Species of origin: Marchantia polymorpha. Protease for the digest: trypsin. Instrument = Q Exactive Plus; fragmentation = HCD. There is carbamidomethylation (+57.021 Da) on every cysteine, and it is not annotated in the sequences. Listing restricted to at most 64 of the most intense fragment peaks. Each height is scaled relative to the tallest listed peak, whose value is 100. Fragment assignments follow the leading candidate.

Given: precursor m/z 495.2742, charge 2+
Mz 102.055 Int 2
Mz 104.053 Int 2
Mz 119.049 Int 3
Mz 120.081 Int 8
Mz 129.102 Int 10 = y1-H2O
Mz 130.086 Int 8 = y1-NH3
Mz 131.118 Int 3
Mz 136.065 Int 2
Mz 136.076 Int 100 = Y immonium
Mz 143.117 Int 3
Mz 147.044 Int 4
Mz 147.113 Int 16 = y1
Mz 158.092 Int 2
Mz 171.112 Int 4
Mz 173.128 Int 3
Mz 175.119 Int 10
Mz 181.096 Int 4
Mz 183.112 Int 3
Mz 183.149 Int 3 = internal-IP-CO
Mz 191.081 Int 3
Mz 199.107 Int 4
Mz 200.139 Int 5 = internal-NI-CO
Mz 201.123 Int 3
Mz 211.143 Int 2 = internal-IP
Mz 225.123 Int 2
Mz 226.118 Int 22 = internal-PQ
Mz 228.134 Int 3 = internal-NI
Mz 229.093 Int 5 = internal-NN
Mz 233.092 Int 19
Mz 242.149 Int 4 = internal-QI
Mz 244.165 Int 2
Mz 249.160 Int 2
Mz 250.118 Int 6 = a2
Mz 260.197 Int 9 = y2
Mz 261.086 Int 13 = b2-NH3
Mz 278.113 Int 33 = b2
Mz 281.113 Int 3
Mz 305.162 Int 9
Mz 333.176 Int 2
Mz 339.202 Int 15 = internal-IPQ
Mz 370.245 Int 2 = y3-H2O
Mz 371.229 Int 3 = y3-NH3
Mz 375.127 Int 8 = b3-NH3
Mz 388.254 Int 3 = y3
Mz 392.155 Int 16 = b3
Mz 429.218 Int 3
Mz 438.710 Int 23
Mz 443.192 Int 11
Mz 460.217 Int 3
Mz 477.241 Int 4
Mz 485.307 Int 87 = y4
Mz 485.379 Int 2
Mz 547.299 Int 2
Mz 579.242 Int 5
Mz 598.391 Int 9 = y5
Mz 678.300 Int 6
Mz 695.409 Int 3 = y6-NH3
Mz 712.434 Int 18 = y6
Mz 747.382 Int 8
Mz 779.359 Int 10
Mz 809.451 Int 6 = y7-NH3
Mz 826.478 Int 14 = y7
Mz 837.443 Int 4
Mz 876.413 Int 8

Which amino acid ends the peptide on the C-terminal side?
K = lysine.

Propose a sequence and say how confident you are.
YNNIPQIK
How sure: 99%
Could also be: nothing close